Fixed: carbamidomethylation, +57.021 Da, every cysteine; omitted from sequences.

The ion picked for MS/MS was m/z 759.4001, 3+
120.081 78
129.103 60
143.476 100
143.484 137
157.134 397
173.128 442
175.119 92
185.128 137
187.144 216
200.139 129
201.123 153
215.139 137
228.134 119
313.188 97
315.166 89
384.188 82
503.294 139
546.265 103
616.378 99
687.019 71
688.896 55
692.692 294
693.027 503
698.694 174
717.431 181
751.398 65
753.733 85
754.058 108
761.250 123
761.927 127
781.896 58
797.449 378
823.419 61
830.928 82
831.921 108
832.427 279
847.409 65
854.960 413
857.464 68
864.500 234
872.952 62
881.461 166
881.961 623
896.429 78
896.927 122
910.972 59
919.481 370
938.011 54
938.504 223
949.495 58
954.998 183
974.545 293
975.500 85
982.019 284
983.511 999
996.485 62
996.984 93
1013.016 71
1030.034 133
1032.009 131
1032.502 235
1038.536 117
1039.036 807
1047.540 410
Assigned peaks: 129.103 = y1-H2O; 173.128 = a2; 201.123 = b2; 315.166 = b3; 384.188 = b4-H2O; 546.265 = y4-H2O; 692.692 = y17^3+; 693.027 = y17^3+ 13C; 753.733 = precursor-NH3^3+; 823.419 = y13-NH3^2+; 831.921 = y13^2+; 872.952 = y14-NH3^2+; 881.461 = y14^2+; 938.011 = y15^2+; 949.495 = b16-NH3^2+; 1013.016 = b17-H2O^2+; 1030.034 = y17-NH3^2+; 1038.536 = y17^2+
Plausible peptides:
  SLNSIVTELENKRIDW[Oxidation]QSK 35%
Observed mass: 2275.178 Da

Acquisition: Source organism: Caenorhabditis elegans. The sample: treatment: BS3 cross-linking; dose: 0.5 mM BS3; extract: in-gel trypsin digest of cross-linked bands. enzyme=trypsin. Which instrument? Orbitrap Ascend.